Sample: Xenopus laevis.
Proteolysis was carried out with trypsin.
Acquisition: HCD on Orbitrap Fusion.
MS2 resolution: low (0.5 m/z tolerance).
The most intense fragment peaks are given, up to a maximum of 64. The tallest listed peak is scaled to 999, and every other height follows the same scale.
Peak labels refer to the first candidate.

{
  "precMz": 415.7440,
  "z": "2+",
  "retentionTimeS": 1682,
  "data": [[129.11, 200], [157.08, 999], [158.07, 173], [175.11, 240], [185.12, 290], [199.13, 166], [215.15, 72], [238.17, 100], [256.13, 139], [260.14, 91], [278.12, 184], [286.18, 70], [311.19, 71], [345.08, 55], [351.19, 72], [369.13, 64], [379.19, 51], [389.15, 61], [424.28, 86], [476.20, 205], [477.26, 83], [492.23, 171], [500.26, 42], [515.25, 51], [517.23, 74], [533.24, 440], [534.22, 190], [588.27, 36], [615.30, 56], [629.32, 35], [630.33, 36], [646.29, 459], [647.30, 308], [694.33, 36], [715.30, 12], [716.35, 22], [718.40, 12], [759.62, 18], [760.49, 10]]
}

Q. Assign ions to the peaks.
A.
mz,ion
278.12,y2
379.19,y3
476.20,y4
533.24,y5
646.29,y6
185.12,b2
129.11,y1-18
260.14,y2-18
515.25,y5-18
629.32,y6-17
157.08,a2
424.28,a5
477.26,y4 isotope
534.22,y5 isotope

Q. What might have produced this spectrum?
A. ALLGPTMK
Reliability: secure, 99%